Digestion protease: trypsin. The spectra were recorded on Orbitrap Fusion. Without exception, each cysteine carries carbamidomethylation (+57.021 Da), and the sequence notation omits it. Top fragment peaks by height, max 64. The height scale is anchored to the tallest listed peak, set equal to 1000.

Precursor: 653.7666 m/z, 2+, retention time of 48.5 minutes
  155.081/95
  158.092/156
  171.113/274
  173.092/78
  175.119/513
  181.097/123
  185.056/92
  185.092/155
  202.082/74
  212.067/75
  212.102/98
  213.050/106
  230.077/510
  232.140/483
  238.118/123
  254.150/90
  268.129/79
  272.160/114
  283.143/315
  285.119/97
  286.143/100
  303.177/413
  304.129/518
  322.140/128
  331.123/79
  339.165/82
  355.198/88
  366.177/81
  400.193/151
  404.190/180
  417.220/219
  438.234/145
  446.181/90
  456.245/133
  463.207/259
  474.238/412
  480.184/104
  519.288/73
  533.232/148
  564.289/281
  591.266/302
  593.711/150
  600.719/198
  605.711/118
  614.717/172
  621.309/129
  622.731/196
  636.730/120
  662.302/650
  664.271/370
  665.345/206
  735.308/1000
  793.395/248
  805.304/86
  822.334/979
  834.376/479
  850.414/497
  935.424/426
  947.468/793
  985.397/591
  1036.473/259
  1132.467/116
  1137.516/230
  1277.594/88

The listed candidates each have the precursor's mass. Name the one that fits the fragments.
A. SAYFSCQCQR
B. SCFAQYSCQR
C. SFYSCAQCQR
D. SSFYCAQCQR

Pick D, SSFYCAQCQR.

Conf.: 99%
Fragment assignments:
| m/z | ion |
|---|---|
| 175.12 | y1 |
| 303.18 | y2 |
| 463.21 | y3 |
| 591.27 | y4 |
| 662.30 | y5 |
| 822.33 | y6 |
| 985.40 | y7 |
| 1132.47 | y8 |
| 322.14 | b3 |
| 158.09 | y1-NH3 |
| 446.18 | y3-NH3 |
| 805.30 | y6-NH3 |
| 304.13 | b3-H2O |
Likely also present: VATTTVAMEGDGR (2+, m/z 654.32): b2 171.11, y2 232.14, b3 272.16, y4 404.19, y5 533.23, y6 664.27, y7 735.31, y8 834.38, y9 935.42, y10 1036.47, y11 1137.52